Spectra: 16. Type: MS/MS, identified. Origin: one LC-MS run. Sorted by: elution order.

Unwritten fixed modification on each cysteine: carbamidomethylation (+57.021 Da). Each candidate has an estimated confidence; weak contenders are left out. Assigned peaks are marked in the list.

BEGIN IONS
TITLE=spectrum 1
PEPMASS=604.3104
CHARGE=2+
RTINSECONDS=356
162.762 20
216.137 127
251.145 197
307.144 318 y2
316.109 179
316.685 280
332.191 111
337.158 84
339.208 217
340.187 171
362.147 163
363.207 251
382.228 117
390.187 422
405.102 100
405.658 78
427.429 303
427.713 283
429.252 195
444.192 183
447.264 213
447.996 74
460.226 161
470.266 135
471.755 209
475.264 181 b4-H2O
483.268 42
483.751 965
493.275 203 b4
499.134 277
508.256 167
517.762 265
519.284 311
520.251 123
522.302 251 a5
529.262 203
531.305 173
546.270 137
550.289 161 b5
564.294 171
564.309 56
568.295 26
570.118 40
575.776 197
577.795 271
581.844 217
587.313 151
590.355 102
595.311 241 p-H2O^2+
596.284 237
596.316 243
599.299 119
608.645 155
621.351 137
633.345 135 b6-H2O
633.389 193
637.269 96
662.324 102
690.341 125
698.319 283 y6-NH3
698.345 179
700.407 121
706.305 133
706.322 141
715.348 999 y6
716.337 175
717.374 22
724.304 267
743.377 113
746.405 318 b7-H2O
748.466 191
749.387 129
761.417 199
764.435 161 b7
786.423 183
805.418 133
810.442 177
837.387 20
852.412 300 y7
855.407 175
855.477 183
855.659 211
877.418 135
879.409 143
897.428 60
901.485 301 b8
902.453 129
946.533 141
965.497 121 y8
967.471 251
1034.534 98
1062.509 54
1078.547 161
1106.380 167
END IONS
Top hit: ELIHGTIHCK, probability 0.99
Observed mass: 1206.606 Da

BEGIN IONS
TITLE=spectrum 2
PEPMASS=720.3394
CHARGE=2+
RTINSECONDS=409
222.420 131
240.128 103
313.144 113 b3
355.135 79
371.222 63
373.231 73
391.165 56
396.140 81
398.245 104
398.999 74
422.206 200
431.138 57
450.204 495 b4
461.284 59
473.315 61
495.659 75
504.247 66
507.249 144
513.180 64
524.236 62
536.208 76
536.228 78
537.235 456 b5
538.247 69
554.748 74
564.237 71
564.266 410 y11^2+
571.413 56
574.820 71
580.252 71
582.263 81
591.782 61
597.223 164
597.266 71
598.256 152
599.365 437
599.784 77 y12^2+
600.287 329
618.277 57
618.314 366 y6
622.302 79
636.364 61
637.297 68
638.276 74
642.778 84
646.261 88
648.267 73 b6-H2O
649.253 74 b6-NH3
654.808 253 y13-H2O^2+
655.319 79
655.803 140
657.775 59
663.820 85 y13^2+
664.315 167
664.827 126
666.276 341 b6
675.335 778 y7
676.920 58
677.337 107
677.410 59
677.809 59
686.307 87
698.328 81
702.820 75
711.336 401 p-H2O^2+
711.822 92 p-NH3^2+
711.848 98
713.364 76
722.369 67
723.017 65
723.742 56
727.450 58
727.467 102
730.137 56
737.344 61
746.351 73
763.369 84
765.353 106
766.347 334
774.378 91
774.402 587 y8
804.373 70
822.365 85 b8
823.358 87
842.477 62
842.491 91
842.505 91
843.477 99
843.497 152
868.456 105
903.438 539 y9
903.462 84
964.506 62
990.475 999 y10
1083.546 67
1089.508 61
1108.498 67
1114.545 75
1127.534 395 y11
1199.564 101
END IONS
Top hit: (ac)-AQAHSEVGPSTSAR, probability 0.99
Observed mass: 1438.664 Da

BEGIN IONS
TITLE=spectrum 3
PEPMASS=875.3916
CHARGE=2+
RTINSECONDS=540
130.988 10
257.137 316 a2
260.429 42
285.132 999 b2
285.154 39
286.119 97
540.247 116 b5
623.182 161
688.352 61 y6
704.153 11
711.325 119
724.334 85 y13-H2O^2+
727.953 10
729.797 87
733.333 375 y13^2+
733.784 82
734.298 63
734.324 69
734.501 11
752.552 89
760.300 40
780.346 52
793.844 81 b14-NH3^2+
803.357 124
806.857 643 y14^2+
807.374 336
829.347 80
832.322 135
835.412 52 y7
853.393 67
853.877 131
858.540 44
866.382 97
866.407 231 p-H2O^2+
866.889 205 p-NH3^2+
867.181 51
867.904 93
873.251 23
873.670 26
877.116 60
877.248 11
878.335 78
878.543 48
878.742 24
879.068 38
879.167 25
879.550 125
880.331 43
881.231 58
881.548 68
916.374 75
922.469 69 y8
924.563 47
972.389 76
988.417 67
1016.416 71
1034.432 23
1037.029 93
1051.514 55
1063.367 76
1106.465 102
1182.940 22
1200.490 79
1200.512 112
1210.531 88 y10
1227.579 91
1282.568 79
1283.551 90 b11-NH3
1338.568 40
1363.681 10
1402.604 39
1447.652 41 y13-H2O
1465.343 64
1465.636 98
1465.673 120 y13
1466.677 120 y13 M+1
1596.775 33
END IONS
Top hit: HFPSACQSFTHTTTK, probability 0.90
Observed mass: 1748.769 Da

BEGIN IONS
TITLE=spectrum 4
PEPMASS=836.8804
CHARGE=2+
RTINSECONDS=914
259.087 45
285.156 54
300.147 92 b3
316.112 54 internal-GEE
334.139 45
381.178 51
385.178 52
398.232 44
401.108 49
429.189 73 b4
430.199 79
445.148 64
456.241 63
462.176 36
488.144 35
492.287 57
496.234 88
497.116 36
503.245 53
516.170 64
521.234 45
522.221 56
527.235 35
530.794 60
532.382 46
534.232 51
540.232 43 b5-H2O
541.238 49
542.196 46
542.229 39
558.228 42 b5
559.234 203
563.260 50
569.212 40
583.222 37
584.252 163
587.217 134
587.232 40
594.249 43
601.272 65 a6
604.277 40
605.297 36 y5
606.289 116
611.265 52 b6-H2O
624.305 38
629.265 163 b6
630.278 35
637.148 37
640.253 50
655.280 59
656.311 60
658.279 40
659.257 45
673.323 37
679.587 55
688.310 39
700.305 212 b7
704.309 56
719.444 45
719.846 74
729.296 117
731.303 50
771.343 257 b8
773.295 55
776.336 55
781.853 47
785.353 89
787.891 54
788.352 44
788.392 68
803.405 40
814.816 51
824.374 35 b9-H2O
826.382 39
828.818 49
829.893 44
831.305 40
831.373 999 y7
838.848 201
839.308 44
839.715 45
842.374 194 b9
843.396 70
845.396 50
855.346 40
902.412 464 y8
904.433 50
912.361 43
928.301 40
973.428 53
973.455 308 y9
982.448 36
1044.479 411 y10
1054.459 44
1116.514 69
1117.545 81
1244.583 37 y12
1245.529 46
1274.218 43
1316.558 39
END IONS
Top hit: IGEEEAAAAPEAETER, probability 0.90
Observed mass: 1671.746 Da

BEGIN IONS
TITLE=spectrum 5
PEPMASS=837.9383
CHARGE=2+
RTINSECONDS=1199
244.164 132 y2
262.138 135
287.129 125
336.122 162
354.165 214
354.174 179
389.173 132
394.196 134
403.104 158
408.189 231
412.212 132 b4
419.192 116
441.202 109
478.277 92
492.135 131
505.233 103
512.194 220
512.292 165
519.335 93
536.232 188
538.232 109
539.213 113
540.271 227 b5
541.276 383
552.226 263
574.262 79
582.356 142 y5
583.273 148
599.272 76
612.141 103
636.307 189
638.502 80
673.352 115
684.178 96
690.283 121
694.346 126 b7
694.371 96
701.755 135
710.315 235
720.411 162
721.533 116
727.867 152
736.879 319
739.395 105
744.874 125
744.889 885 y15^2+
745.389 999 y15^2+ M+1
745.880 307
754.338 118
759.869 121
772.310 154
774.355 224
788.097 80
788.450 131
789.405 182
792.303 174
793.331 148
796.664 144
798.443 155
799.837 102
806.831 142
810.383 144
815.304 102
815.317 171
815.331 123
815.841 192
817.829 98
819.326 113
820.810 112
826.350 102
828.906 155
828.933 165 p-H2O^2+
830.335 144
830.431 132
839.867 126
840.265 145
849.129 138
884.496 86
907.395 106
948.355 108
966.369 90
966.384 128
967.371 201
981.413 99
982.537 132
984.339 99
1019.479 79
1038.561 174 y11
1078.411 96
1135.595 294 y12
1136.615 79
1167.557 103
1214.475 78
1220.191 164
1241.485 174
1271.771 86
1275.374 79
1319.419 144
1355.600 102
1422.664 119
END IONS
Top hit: VSPQQPGPSGSAPQLPK, probability 0.90
Observed mass: 1673.862 Da

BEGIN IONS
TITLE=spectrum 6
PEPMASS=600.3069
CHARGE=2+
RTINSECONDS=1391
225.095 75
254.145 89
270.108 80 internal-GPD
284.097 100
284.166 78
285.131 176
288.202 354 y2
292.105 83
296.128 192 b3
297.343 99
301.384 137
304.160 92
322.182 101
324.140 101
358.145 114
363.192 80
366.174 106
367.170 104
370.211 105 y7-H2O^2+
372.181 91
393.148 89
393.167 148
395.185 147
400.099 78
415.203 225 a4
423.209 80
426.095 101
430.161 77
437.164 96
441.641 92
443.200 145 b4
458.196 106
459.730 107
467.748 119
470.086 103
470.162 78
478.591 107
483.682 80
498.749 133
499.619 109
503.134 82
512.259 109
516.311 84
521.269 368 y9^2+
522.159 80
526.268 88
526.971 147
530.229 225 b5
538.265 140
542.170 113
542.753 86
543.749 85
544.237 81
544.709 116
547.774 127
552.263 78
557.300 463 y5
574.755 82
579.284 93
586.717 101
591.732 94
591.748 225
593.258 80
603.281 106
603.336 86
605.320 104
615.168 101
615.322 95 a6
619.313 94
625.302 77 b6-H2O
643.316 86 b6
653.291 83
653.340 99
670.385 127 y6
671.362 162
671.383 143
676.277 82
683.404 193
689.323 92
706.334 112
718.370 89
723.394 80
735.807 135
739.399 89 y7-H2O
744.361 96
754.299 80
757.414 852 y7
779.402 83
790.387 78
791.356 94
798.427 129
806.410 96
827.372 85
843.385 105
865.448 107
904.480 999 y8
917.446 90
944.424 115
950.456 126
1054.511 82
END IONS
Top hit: ASHFSLGPDLR, probability 0.99
Observed mass: 1198.599 Da

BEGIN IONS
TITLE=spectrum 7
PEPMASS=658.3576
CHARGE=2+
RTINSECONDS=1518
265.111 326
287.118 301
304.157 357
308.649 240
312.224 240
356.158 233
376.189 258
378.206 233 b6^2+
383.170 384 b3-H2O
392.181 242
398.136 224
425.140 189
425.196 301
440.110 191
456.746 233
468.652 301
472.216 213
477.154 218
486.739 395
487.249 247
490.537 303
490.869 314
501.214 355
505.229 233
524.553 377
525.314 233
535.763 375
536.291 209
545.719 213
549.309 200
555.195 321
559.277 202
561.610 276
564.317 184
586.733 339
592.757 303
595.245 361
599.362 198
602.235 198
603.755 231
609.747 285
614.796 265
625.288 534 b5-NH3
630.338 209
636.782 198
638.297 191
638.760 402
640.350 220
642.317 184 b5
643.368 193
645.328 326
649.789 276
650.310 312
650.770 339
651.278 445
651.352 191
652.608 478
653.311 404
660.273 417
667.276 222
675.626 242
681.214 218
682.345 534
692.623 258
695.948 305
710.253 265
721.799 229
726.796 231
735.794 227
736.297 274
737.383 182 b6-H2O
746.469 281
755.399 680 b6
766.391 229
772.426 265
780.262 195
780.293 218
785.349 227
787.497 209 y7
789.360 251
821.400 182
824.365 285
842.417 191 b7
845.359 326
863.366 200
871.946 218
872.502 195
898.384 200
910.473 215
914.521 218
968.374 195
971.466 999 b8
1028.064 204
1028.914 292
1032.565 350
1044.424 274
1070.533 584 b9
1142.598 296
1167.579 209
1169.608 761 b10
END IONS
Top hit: ERDQLLSEVVK, probability 0.95
Observed mass: 1314.701 Da

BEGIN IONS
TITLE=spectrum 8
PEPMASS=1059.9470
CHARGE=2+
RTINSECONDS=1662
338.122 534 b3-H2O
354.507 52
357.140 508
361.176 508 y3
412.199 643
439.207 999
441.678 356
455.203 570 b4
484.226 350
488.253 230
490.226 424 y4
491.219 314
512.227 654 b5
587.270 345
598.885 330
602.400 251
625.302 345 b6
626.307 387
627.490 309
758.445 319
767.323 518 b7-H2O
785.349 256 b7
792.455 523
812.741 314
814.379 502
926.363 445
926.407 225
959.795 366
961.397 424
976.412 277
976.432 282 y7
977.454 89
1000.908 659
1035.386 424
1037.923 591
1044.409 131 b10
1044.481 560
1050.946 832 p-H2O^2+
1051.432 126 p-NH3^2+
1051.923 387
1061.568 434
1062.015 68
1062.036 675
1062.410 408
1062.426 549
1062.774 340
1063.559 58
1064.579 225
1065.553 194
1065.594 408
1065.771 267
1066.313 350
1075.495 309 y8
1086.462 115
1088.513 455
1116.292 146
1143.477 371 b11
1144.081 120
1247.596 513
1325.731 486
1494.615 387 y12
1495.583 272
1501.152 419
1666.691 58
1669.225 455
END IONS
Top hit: MHSVGICGSDVHYWEEGR, probability 0.90
Observed mass: 2117.879 Da

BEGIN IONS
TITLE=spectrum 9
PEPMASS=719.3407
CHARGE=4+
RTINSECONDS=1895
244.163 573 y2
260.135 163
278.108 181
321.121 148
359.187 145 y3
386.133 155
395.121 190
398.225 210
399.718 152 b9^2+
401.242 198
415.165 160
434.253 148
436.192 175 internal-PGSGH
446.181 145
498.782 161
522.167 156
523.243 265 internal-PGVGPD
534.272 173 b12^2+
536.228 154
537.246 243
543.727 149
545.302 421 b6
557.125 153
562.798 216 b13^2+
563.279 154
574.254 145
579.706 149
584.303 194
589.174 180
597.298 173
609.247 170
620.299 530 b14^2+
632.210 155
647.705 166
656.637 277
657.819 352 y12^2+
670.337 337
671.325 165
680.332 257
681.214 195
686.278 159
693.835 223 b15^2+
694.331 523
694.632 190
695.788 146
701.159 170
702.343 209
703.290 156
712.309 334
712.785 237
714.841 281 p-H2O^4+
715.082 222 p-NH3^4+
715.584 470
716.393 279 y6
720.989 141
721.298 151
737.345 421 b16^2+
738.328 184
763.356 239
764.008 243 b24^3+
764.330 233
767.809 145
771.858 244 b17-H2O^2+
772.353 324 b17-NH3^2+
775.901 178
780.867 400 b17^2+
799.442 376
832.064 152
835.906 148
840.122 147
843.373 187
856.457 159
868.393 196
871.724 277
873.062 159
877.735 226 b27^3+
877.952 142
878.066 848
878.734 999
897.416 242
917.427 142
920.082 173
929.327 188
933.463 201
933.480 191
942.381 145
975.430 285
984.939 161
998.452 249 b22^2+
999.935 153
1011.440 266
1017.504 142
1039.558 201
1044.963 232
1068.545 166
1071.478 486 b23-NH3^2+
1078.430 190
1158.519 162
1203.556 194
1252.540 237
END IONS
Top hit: KGSSGKPGVGPDGDFSSPGSGHYMLLDPK, probability 0.90
Observed mass: 2873.334 Da

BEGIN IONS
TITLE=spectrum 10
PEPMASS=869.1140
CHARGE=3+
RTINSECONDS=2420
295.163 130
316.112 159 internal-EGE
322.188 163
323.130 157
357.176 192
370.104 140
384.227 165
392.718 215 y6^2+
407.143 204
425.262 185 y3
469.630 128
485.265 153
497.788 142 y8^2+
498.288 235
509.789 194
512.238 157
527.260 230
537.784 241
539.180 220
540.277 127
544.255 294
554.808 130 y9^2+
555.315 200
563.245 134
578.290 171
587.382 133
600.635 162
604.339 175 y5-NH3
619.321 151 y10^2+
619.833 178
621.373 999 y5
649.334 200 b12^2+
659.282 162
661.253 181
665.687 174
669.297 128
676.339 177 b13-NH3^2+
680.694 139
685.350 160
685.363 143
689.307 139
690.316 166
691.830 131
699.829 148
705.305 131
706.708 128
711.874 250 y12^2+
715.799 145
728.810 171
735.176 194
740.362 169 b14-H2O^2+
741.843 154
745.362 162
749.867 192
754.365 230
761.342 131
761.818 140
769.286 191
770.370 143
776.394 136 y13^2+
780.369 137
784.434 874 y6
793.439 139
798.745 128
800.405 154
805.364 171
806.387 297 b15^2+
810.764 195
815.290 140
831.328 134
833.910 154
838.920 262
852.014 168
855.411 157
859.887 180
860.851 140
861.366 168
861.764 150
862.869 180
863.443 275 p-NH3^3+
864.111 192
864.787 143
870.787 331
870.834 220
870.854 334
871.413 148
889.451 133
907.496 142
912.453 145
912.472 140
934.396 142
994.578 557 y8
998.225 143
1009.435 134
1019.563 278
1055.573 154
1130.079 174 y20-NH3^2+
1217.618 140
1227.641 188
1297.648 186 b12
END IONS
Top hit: LSEGETIKPVENAENPIYPVIHR, probability 0.90
Observed mass: 2604.320 Da

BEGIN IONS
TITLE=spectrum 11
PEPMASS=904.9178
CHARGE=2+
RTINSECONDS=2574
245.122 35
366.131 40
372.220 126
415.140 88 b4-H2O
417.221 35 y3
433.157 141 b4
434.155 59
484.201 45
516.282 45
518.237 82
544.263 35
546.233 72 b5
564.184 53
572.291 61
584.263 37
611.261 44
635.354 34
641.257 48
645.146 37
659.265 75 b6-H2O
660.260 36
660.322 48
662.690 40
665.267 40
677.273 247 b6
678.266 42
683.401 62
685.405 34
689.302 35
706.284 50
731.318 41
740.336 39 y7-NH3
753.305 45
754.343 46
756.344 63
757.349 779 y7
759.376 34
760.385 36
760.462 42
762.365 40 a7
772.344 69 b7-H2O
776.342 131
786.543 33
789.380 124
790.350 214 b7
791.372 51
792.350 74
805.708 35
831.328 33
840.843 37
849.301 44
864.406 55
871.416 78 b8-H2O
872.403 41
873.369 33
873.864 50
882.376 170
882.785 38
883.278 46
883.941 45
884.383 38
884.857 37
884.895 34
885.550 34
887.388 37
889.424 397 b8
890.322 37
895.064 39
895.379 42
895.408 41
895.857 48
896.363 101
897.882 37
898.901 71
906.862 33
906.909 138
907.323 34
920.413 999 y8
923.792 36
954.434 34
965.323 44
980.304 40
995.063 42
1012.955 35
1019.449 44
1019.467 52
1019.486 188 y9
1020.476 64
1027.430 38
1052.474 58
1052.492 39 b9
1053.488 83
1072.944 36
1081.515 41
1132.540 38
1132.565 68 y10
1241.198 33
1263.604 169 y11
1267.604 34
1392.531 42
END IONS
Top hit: TSEDIMLVYPAGDQNR, probability 0.90
Observed mass: 1807.821 Da

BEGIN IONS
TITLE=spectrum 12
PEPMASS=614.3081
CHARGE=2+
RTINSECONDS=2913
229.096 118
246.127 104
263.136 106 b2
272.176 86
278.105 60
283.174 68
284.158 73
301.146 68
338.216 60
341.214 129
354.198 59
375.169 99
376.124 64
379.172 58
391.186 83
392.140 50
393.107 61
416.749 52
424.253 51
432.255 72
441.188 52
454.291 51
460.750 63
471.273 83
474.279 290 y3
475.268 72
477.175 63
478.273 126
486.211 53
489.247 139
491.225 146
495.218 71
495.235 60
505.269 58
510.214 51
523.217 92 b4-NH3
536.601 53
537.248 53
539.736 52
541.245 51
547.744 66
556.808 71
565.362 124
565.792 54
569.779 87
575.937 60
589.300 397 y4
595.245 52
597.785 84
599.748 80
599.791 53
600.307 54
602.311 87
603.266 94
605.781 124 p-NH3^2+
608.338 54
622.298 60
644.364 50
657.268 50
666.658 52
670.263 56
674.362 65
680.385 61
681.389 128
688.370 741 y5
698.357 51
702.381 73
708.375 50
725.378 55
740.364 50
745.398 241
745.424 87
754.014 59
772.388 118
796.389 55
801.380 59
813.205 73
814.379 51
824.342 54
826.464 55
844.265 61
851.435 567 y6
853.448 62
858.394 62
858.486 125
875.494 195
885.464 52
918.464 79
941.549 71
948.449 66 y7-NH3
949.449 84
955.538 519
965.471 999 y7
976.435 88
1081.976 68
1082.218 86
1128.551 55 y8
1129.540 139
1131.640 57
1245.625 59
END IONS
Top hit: VYNYVDWIR, probability 0.99
Observed mass: 1226.602 Da

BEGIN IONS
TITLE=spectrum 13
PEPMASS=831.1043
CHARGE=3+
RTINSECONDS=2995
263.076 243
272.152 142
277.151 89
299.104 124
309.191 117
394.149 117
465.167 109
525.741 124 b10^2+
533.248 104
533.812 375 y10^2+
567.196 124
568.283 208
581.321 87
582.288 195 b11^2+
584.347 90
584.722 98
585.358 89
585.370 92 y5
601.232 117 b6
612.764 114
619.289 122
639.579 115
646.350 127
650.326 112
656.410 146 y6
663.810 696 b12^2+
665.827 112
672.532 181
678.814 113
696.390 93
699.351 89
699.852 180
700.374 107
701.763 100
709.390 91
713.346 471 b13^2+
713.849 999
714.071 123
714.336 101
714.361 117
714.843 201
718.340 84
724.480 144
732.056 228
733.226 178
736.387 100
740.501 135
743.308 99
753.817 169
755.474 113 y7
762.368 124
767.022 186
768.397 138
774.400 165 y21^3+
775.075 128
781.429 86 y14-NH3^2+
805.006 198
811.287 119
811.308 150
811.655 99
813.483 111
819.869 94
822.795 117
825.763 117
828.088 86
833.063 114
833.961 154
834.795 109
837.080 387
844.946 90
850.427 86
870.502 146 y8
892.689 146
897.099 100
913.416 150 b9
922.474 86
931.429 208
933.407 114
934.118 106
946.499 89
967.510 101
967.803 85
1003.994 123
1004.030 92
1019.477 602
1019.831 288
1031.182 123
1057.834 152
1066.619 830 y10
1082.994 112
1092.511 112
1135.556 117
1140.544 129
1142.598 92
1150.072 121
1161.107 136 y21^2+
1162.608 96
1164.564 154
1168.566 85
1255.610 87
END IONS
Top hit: VAEEGDKPSHLYVPVDVAVTLPR, probability 0.90
Observed mass: 2490.291 Da

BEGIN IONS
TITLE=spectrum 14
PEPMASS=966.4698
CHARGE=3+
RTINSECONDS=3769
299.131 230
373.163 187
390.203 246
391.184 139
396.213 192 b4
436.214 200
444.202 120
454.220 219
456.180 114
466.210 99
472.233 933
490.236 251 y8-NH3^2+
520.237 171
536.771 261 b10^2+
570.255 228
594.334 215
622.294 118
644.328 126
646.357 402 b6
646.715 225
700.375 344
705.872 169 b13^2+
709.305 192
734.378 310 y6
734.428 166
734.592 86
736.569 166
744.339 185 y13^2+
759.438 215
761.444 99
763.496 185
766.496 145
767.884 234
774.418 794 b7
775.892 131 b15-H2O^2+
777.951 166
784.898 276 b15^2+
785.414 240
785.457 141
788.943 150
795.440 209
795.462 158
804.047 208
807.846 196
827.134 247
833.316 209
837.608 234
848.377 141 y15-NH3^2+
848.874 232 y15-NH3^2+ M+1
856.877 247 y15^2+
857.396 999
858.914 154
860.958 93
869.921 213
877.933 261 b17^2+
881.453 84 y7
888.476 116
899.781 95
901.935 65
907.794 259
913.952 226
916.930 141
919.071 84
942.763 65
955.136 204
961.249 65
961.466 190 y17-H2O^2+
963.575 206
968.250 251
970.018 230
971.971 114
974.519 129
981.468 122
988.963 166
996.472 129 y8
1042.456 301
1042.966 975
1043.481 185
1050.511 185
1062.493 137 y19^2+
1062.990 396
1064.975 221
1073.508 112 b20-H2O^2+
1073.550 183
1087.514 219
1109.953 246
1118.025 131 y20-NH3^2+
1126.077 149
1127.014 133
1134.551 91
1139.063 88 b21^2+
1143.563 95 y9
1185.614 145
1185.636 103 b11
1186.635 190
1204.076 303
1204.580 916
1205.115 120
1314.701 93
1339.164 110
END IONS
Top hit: APNLHLQPSNLPQGTGEFDFLTMNQK, probability 0.90
Observed mass: 2896.388 Da

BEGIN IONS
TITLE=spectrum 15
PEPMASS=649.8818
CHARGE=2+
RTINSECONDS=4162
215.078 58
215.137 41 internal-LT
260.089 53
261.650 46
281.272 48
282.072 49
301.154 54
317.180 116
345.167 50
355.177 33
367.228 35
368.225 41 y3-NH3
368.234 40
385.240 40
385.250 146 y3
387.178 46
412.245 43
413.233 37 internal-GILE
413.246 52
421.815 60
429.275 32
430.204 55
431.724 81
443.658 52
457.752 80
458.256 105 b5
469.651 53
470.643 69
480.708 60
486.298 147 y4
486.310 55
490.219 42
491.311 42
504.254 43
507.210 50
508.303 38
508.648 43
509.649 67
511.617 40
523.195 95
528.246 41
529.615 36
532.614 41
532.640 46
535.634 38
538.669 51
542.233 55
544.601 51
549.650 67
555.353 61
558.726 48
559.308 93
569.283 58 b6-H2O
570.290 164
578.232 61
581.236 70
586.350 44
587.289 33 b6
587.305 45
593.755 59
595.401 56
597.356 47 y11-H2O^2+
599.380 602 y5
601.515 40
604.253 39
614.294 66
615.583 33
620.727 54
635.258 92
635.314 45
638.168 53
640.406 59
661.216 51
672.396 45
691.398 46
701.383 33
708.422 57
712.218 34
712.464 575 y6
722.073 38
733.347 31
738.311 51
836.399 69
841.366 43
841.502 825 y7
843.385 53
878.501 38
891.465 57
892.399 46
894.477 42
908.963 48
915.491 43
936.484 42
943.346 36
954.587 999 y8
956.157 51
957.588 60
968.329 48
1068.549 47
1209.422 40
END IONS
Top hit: SSGILEILTPLR, probability 0.99
Observed mass: 1297.749 Da

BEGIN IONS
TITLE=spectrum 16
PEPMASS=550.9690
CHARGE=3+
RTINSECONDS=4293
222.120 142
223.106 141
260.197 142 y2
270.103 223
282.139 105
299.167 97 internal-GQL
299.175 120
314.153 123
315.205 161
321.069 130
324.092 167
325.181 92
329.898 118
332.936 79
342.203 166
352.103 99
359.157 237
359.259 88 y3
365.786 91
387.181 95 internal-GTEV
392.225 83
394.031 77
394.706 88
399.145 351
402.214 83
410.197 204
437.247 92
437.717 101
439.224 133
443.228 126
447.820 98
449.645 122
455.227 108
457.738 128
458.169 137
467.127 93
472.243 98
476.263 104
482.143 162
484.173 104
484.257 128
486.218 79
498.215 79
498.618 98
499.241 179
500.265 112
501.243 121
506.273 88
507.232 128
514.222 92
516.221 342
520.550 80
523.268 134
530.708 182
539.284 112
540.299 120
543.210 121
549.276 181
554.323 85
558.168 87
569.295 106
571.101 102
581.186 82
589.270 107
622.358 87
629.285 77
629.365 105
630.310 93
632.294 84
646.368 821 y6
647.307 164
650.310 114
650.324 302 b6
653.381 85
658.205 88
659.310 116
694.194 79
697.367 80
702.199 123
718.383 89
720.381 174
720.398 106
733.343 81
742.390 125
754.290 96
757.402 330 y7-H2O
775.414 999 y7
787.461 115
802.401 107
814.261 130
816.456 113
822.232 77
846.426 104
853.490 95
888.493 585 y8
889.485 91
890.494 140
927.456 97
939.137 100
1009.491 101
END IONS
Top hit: FVAFGQLIEGTEVLK, probability 0.90
Observed mass: 1649.885 Da

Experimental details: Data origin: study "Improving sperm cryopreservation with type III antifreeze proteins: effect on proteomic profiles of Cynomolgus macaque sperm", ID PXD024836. The sample: organism: Macaca fascicularis; material: sperm. Digestion enzyme: trypsin. Acquired on timsTOF Pro.